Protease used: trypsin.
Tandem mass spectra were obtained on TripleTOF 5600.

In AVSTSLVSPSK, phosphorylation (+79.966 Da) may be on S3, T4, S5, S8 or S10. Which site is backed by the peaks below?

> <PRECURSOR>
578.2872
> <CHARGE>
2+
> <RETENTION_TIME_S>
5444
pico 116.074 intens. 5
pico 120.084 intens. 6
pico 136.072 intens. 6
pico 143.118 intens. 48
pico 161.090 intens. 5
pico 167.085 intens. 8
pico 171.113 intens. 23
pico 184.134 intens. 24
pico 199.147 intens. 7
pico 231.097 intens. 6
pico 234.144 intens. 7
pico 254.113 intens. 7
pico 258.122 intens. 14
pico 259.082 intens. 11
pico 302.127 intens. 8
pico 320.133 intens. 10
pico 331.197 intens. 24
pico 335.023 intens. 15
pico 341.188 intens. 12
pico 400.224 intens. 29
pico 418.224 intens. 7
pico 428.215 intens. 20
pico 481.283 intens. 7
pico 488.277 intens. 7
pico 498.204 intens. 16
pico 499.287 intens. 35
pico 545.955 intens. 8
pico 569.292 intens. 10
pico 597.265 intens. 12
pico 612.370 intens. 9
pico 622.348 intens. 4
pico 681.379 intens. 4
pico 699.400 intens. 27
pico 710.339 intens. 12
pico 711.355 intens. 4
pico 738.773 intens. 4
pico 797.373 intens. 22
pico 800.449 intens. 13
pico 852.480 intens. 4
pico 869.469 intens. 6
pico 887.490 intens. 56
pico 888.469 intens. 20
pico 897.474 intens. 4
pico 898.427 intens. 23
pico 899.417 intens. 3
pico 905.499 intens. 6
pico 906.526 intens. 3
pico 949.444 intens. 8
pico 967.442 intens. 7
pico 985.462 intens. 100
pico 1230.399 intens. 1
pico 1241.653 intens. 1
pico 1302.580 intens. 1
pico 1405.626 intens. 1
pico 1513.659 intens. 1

A fit to y2 at 234.144 and y3 at 331.197 is obtained with S8 and not with S10. It is S8, and not S5, that fits y4 at 498.204, y5 at 597.265 and y6 at 710.339. Supporting ion data: y4 at 498.204, y6 at 710.339 and y7 at 797.373. Fit: S8, not T4. The modification lies on S8, hence AVSTSLVS(+79.97)PSK.

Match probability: 0.99
Fragment ions:
- y2, 234.144
- y3, 331.197
- y4, 498.204
- y5, 597.265
- y6, 710.339
- y7, 797.373
- y8, 898.427
- y9, 985.462
- b2, 171.113
- y4-H3PO4, 400.224
- y5-H3PO4, 499.287
- y6-H3PO4, 612.370
- y7-H3PO4, 699.400
- y8-H3PO4, 800.449
- y9-H3PO4, 887.490
- y9-H2O, 967.442
- b4-H2O, 341.188
- b5-H2O, 428.215
- a2, 143.118